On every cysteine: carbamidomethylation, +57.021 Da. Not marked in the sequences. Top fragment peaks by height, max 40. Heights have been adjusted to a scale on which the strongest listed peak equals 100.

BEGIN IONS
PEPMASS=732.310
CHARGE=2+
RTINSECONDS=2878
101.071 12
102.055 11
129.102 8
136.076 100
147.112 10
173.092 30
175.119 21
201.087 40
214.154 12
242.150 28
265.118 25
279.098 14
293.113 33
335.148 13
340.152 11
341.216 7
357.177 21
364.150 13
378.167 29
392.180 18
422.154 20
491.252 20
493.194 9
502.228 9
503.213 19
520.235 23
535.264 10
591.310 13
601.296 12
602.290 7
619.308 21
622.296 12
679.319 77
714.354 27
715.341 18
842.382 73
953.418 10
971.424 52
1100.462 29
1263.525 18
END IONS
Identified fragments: 175.119 = y1, 335.148 = y2, 535.264 = y4, 622.296 = y5, 679.319 = y6, 842.382 = y7, 971.424 = y8, 1100.462 = y9, 1263.525 = y10, 201.087 = b2, 364.150 = b3, 493.194 = b4, 953.418 = y8-H2O, 173.092 = a2, 265.118 = internal-EY-CO, 293.113 = internal-EY, 422.154 = internal-EYE, 102.055 = imm(E), 136.076 = imm(Y)
Peptide: AEYEEYGSSICR
Est. probability: 0.99
PTMs: only the fixed ones; Elemental formula: C61H90N16O24S; Bond coverage: 9 of 11; Stretches of unproven order: A1-E2, S9-I10

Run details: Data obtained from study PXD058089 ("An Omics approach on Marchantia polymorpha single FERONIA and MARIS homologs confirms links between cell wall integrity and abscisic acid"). Organism(s): Marchantia polymorpha. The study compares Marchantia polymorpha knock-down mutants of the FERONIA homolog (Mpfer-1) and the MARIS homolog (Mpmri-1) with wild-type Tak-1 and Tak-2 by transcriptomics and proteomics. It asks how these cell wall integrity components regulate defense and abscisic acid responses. Sample conditions: run type: fraction series; material: thallus with rhizoids; pooled conditions: Tak-1, Tak-2, Mpfer-1, Mpmri-1; extract: strong cation exchange fractionation; fraction: SCX fraction 5. The proteins were cleaved with trypsin. Fragmentation: HCD; instrument: Q Exactive Plus.